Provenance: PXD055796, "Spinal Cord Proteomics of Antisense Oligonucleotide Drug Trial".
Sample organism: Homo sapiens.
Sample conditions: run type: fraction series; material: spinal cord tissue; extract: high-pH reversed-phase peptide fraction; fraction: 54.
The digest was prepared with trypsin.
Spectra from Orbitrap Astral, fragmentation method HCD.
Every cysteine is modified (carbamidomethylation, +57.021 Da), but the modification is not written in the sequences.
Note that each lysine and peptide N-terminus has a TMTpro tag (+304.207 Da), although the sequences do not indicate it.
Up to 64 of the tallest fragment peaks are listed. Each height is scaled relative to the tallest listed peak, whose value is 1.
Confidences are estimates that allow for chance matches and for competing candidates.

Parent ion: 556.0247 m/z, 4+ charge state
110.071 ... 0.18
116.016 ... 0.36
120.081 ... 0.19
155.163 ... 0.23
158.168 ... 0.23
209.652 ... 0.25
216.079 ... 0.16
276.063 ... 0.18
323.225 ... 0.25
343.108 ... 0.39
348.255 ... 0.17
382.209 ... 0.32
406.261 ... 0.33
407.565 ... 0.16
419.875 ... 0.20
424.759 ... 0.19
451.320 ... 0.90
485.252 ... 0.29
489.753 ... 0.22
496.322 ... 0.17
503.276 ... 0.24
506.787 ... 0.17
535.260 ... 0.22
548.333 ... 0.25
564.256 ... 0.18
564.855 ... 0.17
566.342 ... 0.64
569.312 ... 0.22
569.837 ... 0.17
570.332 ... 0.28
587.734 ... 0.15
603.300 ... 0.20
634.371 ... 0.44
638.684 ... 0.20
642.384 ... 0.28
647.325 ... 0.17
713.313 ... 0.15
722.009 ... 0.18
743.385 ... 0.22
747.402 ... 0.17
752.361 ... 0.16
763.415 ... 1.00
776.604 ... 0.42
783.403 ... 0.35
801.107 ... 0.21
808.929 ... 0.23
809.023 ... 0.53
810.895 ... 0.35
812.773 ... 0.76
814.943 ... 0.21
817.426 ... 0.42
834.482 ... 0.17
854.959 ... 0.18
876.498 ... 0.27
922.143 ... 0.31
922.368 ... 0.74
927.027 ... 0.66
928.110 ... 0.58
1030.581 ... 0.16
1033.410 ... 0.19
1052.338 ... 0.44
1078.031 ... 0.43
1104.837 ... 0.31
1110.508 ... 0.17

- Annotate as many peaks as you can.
  y1 at 451.320, y2 at 566.342, y4 at 783.403, b1 at 406.261, b3 at 634.371, b4 at 763.415, b5 at 876.498, y2-18 at 548.333, y7-18^2 at 564.256

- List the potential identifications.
  1. TVEEIEACMAGCDK (confident)

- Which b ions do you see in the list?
  b1, b3, b4 and b5.